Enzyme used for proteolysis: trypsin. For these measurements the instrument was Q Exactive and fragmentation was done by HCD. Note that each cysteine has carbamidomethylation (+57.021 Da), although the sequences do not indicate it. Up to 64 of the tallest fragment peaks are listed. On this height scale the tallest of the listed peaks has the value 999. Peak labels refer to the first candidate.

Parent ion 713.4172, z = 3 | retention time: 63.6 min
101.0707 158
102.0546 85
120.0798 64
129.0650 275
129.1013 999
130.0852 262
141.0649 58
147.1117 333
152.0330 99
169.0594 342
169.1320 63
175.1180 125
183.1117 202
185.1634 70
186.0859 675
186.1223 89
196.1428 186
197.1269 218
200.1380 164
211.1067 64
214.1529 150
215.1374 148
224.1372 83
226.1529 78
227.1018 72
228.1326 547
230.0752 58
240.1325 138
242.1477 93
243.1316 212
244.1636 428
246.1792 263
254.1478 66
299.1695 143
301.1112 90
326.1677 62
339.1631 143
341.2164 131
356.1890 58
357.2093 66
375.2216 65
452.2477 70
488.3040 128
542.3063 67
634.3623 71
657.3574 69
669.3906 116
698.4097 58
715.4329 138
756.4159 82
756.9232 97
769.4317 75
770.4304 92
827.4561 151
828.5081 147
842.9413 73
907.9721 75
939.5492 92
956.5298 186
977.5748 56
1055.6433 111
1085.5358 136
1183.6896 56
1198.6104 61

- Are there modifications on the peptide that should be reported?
  No modification to report.

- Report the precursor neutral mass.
  2137.230 Da, obtained as 3 × (m/z − 1.00728).

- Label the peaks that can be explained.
  147.11 -> y1, 246.18 -> y2, 375.22 -> y3, 488.30 -> y4, 715.43 -> y6, 828.51 -> y7, 1055.64 -> y9, 1183.69 -> y10, 186.09 -> b2, 299.17 -> b3, 669.39 -> b6, 770.43 -> b7, 827.46 -> b8, 542.31 -> b10(2+), 769.43 -> b14(2+), 129.10 -> y1-H2O, 130.09 -> y1-NH3, 357.21 -> y3-H2O, 698.41 -> y6-NH3, 939.55 -> y8-NH3, 169.06 -> b2-NH3, 356.19 -> internal QVQ, 101.07 -> imm. Q, 102.05 -> imm. E

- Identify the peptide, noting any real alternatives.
  GQLEKLTGKQVQLNILEVK
Chance of being right: 99%
Could also be: none close
Probable second peptide in the scan: GAVLEEAVNDALPK [z=2] - 129.07 -> b2, 228.13 -> b3, 244.16 -> y2, 341.22 -> b4, 756.42 -> y7, 1085.54 -> y10